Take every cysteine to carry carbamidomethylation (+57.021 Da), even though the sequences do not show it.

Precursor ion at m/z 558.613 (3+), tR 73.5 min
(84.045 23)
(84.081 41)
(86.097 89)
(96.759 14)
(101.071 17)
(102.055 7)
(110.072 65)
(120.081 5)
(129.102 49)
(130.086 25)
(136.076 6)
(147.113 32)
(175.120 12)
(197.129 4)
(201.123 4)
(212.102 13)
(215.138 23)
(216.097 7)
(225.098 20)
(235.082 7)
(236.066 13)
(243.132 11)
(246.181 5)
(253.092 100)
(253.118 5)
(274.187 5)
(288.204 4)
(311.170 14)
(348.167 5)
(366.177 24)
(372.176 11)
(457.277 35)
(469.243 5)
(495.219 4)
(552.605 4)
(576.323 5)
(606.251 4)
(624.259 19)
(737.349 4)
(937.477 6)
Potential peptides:
1) DHLEEISQQHPNVK (high, 99%)
Modifications: none; Molecular formula: C71H112N22O25; Monoisotopic mass: 1672.8169 Da; Explained intensity: 90%; Cleavages seen: 8 of 13; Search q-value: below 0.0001; Source protein: NADH-cytochrome b5 reductase (TRIADDRAFT_52127, B3RLU5); Position in protein: 293-306; Precursor neutral mass: 1672.817 Da; Residues the ladder does not order: D1-H2, S7-H10, P11-N12
Fragment matches: 84.045 -> Imm-E-H2O | 84.081 -> Imm-K-NH3 | 86.097 -> Imm-L/I | 101.071 -> Imm-Q | 102.055 -> Imm-E | 110.072 -> Imm-H | 129.102 -> y1-H2O | 130.086 -> y1-NH3 | 147.113 -> y1 | 201.123 -> internal-IS | 212.102 -> internal-PN | 215.138 -> internal-LE-CO | 216.097 -> internal-SQ | 225.098 -> a2 | 235.082 -> b2-H2O | 243.132 -> internal-LE | 246.181 -> y2 | 253.092 -> b2 | 311.170 -> internal-PNV | 348.167 -> b3-H2O | 366.177 -> b3 | 372.176 -> internal-LEE | 457.277 -> y4 | 469.243 -> y8²⁺ | 495.219 -> b4 | 552.605 -> prec-H2O³⁺ | 606.251 -> b5-H2O | 624.259 -> b5 | 737.349 -> b6 | 937.477 -> y8

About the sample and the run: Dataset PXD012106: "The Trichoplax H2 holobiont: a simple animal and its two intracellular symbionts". Sample organism: Trichoplax sp. H2. Protein cleavage by trypsin. MS instrument: Q Exactive | fragmentation: HCD.